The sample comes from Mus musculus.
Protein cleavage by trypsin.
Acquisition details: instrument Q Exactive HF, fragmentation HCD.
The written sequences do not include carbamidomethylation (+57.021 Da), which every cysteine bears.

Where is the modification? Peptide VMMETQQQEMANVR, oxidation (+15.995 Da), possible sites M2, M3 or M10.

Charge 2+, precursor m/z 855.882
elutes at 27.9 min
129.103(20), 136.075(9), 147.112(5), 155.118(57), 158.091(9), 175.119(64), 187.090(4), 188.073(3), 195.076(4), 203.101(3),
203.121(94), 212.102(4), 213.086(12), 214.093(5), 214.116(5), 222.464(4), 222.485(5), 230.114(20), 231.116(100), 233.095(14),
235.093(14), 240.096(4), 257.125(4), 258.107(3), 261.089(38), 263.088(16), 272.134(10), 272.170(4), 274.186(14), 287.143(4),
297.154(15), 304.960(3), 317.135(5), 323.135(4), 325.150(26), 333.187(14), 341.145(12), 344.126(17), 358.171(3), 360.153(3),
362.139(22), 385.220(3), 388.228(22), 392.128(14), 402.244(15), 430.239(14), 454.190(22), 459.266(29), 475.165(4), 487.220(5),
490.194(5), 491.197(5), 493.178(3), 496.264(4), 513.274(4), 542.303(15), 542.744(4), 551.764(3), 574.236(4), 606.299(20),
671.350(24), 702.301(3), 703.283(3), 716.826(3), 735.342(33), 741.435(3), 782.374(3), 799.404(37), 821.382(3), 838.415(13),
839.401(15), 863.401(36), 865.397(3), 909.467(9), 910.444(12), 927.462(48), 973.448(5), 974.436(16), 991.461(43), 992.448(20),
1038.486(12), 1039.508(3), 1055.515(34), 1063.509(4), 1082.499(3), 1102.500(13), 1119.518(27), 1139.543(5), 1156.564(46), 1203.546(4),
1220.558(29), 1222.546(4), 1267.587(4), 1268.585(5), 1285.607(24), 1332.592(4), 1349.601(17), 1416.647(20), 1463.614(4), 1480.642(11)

The observation of y6 at 735.342, y7 at 863.401 and y8 at 991.461 is consistent with M10 and inconsistent with M3. Judged by b2 at 231.116, y7 at 863.401 and y8 at 991.461, the fit is to M10 and not to M2. The modification resides on M10; written in full, VMMETQQQEM(ox)ANVR.

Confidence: 99%
Ions assigned:
231.12,b2
203.12,a2
175.12,y1
927.46,y8-64
1156.56,y10-64
991.46,y8
261.09,internal ME
799.40,y7-64
863.40,y7
1055.52,y9-64
735.34,y6
459.27,y4
1220.56,y10
1119.52,y9
1285.61,y11-64
388.23,y3
362.14,internal MET
1416.65,y12-64
606.30,y5
230.11,internal TQ
344.13,internal MET-18
1349.60,y11
263.09,internal MM
974.44,y8-17
542.30,y5-64
233.10,internal ME-28
392.13,internal MME
274.19,y2
235.09,internal MM-28
1102.50,y9-17
1480.64,y12
158.09,y1-17
491.20,b4
973.45,y8-18
490.19,internal METQ
214.12,internal NV
240.10,internal QE-18
257.13,internal QQ
1203.55,y10-17
1332.59,y11-17
1463.61,y12-17
574.24,b5-18
212.10,internal TQ-18
358.17,internal TQQ
493.18,internal MMET
258.11,internal QE
702.30,b6-18
703.28,b6-17